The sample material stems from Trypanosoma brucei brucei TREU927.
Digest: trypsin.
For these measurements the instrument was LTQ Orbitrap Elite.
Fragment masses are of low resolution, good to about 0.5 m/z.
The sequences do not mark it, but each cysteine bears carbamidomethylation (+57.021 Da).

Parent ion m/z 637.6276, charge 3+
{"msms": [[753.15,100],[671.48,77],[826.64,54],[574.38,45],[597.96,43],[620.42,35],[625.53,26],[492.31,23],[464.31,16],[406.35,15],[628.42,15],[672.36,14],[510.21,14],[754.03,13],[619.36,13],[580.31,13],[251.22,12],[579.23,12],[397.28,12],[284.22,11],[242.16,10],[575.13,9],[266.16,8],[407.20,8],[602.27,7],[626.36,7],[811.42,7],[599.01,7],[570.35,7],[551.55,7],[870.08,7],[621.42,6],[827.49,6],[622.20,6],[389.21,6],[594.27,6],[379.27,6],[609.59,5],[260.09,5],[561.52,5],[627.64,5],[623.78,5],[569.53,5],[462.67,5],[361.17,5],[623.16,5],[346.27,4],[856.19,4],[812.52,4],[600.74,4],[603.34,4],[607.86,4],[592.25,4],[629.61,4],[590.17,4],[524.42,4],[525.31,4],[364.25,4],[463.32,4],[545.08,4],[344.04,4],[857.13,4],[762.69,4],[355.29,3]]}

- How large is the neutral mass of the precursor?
  Computed: 1909.861 Da. Method: (m/z − 1.00728) × 3.

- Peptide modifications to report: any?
  Nope.

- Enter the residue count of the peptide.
  A total of 17 residues.

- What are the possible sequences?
  #1 DGSFYFGNVLPESHGER [confident, 99%]

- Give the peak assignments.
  {"b3-H2O": 242.16, "b3": 260.09, "y3": 361.17, "y7++": 406.35, "b5": 570.35, "y15+++": 580.31, "y11++": 597.96, "y12++": 671.48, "y13++": 753.15, "y7": 811.42, "y7 M+1": 812.52, "y14++": 826.64, "y15++": 870.08}

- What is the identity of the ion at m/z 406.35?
  The ion at m/z 406.35 is y7++, corresponding to the last 7 residues (PESHGER), charge 2+.

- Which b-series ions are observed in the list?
  b3 and b5.

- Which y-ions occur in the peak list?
  y3, y7, y11, y12, y13, y14 and y15.